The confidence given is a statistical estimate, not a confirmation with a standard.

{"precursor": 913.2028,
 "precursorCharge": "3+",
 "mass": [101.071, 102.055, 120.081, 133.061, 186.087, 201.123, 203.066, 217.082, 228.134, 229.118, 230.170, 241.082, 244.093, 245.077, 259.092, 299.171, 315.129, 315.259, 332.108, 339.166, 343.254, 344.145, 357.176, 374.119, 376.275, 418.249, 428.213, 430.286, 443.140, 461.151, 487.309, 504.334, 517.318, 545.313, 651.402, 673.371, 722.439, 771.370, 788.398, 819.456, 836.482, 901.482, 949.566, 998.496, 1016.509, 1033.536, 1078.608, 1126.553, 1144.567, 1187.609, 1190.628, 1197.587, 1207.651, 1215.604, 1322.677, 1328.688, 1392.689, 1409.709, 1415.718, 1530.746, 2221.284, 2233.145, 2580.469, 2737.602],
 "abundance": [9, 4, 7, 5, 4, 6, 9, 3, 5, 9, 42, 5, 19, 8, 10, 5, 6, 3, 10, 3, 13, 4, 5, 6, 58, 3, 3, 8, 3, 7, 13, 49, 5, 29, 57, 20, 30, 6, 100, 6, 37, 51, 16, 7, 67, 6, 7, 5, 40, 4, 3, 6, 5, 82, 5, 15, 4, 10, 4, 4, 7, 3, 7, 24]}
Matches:
1. (tmt)-STVPTDFSSAK(tmt)IEVSQLLK(tmt) (prob. 0.45)
2. (tmt)-LQSQLRTTVVAAAAFLDAFQK(tmt) picked at isotope +1 (prob. 0.15)
3. anything else (prob. 0.40)
More than one peptide fits the precursor and some of the fragments.
Peak annotations, assuming the first:
mz,ion
101.071,Q immonium
102.055,E immonium
120.081,F immonium
230.170,tag ion
376.275,y1
418.249,b2
517.318,b3
2221.284,y16
2737.602,p

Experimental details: organism=Homo sapiens. Sample conditions: material: esophageal biopsy; multiplexed: Barrett's esophagus, paired adjacent normal and non-Barrett's control biopsies. The protease used was trypsin. MS used: Q Exactive HF-X. Fragments with a clear isotope pattern were recalculated as singly charged ions.